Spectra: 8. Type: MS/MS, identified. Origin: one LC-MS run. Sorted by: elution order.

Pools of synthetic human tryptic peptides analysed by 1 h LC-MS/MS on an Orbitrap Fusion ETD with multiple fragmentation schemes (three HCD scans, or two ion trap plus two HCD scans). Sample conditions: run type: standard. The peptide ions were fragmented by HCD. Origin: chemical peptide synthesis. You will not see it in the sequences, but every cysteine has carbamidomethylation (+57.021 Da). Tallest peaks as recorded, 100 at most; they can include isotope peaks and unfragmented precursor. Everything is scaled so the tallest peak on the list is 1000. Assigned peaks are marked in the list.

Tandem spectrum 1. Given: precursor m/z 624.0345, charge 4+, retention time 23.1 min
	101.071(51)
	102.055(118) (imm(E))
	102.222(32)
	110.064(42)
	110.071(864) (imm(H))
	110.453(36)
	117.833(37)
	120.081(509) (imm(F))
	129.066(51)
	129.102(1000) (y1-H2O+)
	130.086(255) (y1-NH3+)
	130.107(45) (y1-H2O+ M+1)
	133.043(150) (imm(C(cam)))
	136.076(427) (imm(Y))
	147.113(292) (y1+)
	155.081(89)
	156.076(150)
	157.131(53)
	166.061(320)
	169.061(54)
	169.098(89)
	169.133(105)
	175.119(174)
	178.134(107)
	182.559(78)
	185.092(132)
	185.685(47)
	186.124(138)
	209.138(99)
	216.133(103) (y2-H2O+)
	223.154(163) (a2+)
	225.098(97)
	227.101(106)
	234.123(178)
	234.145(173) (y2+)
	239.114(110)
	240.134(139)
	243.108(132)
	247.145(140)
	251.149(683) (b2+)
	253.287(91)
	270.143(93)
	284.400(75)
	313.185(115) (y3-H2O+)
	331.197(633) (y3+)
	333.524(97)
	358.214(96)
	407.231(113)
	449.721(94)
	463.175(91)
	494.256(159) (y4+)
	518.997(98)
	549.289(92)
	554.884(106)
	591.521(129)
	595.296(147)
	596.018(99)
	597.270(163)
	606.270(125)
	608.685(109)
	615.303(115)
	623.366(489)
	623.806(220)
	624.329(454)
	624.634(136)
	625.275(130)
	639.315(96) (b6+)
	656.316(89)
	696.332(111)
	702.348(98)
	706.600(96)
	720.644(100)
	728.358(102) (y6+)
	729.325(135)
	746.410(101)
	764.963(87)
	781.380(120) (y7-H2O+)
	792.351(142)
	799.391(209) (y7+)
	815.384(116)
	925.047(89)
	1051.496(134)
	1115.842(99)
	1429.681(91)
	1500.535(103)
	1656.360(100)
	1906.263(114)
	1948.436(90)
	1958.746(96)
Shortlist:
1) IHTGETAHVCNECGKAFSYPSK | highly likely
Cleavages seen: 8 of 21

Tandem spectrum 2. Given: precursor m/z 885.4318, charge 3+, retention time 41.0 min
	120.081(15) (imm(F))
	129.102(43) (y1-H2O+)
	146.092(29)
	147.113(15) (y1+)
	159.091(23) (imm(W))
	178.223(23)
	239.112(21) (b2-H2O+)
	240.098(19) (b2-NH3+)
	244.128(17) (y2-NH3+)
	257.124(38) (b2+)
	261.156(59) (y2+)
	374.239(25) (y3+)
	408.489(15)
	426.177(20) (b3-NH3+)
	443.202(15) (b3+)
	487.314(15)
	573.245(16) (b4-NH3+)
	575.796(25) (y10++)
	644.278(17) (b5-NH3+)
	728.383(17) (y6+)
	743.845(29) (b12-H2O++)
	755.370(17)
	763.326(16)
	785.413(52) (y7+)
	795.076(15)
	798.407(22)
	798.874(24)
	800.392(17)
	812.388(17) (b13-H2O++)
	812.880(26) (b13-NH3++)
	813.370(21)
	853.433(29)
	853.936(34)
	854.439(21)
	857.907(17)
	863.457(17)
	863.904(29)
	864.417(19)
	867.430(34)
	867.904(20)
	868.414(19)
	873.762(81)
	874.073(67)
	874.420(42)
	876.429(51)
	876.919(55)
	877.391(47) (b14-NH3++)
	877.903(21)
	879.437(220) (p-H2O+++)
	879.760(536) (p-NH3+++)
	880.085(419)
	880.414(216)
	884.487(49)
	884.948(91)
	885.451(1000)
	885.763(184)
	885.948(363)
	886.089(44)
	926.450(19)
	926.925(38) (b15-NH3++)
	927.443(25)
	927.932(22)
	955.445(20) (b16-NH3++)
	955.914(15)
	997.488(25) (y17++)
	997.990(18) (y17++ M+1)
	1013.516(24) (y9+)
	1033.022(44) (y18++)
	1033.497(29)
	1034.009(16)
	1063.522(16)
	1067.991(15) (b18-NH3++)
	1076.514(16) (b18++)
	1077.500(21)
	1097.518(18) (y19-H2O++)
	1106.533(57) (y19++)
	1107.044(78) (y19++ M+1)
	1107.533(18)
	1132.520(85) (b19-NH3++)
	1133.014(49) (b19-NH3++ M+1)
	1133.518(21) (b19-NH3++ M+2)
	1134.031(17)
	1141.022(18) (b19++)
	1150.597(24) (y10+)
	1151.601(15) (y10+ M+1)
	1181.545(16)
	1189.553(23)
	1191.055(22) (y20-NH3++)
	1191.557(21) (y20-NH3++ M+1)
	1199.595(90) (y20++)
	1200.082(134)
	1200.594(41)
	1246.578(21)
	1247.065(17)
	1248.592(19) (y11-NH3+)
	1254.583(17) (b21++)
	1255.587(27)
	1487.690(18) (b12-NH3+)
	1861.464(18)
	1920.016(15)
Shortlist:
1) QQWFAMLRAEQDHEVGPQEINK | almost certain
Cleavages seen: 12 of 21

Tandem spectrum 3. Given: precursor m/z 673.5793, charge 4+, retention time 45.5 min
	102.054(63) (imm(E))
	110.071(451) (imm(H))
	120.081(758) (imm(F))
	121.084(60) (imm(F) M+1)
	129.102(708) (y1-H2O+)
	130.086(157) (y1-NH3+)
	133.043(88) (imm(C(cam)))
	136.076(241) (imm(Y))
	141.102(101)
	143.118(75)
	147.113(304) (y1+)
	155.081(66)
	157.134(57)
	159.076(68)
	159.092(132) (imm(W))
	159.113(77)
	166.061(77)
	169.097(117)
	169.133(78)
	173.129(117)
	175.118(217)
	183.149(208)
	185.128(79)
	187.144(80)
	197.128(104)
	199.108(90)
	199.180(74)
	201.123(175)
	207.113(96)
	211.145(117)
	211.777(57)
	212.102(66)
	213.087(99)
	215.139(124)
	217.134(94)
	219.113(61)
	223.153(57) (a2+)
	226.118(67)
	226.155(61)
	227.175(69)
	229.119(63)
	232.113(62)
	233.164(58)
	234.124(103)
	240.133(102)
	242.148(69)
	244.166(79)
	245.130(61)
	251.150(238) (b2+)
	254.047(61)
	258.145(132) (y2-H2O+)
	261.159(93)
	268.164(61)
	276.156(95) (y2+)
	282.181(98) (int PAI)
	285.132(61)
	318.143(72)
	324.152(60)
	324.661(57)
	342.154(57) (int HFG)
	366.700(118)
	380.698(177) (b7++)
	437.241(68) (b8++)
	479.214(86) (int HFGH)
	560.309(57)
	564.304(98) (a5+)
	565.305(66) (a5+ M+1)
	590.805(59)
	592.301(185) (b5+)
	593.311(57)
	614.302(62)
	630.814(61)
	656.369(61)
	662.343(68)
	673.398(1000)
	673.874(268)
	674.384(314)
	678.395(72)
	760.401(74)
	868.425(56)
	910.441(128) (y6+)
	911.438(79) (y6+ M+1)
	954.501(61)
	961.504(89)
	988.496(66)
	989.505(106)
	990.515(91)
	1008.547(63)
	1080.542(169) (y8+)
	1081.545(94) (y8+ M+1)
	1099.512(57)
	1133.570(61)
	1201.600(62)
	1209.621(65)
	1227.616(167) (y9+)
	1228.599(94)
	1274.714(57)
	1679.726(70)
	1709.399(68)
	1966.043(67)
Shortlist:
1) LHFGHPAIMNSCVFGIWRYEEK | highly likely
Cleavages seen: 9 of 21

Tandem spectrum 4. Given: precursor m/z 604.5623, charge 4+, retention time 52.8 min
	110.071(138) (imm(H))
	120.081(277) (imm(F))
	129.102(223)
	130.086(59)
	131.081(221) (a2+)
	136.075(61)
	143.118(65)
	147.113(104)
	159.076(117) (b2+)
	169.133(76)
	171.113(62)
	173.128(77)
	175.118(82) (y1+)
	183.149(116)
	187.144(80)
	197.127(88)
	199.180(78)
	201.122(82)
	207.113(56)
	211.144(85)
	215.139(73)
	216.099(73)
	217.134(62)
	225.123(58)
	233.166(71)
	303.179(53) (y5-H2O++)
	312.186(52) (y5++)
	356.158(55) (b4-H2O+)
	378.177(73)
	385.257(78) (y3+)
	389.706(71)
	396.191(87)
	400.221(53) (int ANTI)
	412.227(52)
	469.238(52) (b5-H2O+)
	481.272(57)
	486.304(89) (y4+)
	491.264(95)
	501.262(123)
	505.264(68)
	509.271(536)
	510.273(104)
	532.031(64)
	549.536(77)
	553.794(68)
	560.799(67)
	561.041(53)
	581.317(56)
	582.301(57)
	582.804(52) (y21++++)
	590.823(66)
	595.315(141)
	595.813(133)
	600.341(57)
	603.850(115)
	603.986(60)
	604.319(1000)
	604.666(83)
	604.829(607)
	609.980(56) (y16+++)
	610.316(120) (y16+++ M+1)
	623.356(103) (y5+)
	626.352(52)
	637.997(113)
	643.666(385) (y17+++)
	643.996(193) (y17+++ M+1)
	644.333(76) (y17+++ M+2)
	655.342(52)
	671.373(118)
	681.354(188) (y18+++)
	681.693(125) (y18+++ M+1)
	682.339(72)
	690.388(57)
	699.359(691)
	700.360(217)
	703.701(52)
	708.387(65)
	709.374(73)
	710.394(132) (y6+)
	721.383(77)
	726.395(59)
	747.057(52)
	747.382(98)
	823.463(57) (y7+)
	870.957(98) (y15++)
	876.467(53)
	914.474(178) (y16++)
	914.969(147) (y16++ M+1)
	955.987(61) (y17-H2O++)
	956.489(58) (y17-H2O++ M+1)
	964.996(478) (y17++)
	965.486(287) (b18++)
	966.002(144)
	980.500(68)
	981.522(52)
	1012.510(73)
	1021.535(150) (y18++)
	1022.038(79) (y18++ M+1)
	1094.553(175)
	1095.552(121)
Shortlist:
1) SANTITSFVDRGLDDLSHTPLR | almost certain
Cleavages seen: 12 of 21

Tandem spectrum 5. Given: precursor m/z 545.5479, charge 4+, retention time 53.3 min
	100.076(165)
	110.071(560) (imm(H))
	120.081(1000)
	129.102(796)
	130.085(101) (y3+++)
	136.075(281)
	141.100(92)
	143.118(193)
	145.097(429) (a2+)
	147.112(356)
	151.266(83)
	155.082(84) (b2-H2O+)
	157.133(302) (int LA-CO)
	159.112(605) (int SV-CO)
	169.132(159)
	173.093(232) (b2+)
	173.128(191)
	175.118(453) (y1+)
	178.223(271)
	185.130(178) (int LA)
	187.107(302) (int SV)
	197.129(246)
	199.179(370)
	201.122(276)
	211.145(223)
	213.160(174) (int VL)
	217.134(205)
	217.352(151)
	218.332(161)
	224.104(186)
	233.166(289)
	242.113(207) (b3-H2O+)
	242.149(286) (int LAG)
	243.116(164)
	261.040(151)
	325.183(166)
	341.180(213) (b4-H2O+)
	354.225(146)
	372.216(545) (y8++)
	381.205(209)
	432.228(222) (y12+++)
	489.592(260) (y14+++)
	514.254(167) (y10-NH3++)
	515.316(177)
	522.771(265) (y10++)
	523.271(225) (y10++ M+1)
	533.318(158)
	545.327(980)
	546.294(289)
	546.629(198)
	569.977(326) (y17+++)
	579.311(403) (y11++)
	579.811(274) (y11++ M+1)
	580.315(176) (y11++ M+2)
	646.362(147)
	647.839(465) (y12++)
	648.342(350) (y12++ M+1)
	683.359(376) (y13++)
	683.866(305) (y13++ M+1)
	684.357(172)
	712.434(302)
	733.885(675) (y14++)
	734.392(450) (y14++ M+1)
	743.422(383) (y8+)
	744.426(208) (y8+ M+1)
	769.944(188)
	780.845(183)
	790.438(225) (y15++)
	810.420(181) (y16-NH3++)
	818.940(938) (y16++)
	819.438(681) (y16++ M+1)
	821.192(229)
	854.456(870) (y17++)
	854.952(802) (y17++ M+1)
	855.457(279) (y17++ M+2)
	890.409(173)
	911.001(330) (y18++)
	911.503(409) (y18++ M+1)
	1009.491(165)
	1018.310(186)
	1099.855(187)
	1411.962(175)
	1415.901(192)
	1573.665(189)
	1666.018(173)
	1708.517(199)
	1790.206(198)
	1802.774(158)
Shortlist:
1) ATSVLAGLTAHLWDLGGGAGRR | almost certain
Cleavages seen: 13 of 21

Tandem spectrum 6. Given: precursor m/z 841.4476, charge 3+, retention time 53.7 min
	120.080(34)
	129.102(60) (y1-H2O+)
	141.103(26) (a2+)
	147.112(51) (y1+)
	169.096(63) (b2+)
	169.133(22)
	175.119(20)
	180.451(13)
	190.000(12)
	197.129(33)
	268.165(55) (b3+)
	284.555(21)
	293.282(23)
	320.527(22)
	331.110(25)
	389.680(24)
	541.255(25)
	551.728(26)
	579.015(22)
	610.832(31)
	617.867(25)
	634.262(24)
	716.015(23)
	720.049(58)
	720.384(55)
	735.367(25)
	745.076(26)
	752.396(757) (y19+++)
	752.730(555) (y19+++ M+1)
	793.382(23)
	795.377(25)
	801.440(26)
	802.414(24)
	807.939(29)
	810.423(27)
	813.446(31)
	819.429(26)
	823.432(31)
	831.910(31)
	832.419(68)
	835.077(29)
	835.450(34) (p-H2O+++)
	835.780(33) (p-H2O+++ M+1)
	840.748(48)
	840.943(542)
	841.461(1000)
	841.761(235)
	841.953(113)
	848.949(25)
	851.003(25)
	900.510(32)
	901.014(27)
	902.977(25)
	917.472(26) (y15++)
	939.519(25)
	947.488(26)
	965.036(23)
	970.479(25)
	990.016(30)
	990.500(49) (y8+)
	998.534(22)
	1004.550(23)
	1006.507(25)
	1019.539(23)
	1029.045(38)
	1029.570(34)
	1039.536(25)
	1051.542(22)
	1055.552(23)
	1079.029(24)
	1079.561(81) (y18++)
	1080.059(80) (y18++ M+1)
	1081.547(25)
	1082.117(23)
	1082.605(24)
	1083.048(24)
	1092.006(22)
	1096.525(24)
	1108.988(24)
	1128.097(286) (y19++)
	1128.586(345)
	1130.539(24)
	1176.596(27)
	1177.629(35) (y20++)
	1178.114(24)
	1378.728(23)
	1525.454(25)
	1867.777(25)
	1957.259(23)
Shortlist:
1) APVPPQVTLWICGLKLQESEEK | highly likely
Cleavages seen: 6 of 21

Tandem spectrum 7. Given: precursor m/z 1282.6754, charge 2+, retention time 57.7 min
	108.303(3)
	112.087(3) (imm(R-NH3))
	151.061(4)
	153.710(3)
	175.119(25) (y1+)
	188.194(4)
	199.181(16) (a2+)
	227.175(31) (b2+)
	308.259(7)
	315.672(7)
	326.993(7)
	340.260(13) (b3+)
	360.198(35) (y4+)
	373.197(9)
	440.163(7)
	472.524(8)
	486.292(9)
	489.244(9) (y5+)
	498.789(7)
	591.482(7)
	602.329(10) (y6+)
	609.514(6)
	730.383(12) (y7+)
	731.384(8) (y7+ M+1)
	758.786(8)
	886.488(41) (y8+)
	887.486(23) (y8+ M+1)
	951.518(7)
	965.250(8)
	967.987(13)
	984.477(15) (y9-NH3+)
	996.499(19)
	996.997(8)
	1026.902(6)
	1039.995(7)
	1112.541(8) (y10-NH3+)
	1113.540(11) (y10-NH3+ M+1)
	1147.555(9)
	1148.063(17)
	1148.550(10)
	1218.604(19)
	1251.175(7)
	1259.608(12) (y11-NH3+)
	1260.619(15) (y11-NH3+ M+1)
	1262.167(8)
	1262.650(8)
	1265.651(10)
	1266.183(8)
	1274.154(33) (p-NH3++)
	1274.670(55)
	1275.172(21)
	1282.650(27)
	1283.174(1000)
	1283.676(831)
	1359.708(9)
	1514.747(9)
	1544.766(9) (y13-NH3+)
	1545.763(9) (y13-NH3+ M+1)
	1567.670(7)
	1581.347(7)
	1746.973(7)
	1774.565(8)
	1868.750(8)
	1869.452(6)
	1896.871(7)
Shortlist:
1) ILLFSGPQFWVFQDRQLEGGAR | highly likely
Cleavages seen: 8 of 21

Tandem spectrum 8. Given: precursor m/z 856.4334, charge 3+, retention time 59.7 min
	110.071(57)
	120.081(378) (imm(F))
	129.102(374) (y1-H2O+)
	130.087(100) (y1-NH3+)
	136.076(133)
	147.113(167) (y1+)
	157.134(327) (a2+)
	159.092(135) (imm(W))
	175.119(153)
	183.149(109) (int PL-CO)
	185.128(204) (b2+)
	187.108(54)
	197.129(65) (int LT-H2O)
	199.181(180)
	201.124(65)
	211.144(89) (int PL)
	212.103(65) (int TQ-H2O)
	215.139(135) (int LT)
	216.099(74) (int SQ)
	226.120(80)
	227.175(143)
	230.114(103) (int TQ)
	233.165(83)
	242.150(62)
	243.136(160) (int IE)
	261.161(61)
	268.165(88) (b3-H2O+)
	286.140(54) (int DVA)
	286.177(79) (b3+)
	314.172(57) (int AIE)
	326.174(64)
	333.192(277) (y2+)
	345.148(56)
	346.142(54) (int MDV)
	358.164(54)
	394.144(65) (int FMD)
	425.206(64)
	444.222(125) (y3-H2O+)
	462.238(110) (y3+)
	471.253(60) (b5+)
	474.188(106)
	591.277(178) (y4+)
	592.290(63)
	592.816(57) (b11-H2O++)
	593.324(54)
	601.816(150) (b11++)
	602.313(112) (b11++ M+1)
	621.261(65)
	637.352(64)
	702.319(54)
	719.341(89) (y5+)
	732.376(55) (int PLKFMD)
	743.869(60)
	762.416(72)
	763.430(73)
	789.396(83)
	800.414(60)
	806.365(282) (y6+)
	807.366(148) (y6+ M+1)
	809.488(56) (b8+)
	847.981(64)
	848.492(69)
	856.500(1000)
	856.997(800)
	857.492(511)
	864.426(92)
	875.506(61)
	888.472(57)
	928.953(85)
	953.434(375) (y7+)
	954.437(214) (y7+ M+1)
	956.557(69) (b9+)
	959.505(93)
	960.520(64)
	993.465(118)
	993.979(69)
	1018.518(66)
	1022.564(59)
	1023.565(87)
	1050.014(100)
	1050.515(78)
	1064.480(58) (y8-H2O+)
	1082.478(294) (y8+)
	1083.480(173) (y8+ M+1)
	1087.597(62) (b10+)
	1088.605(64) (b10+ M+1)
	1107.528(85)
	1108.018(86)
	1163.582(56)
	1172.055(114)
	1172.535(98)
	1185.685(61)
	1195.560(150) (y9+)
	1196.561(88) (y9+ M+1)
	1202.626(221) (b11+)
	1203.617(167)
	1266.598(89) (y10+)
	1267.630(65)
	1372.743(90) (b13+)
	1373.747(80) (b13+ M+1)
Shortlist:
1) ALTQGPLKFMDVAIEFSQEEWK | almost certain
Cleavages seen: 17 of 21